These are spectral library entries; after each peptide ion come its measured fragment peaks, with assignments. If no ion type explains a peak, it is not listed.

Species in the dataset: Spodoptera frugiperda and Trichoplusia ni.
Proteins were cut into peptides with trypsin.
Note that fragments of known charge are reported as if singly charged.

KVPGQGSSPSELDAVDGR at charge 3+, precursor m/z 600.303
155.081:22[PG internal] 175.119:6[y1] 228.170:9[b2] 232.141:40[y2] 254.150:11[VPG internal]
347.168:20[y3] 446.238:23[y4] 517.275:45[y5] 519.240:6[b11-NH3(2+)] 529.755:8[y10(2+)]
632.300:100[y6] 741.394:28[b8] 745.392:43[y7] 907.477:7[b10-H2O] 925.484:7[b10]
961.455:19[y9] 1054.513:42[b11] 1058.510:9[y10]
How sure: 0.99

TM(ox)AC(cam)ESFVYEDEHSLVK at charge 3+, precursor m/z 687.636
120.081:18[immonium F] 129.102:28[y1-H2O] 130.086:11[y1-NH3] 136.076:56[immonium Y] 147.113:34[y1]
185.092:12[b2-CH4SO] 246.182:16[y2] 249.091:41[b2] 320.128:10[b3] 446.294:12[y4]
779.303:9[b7-CH4SO] 827.433:29[y7] 956.470:55[y8] 1119.532:100[y9] 1218.594:41[y10]
How sure: 0.99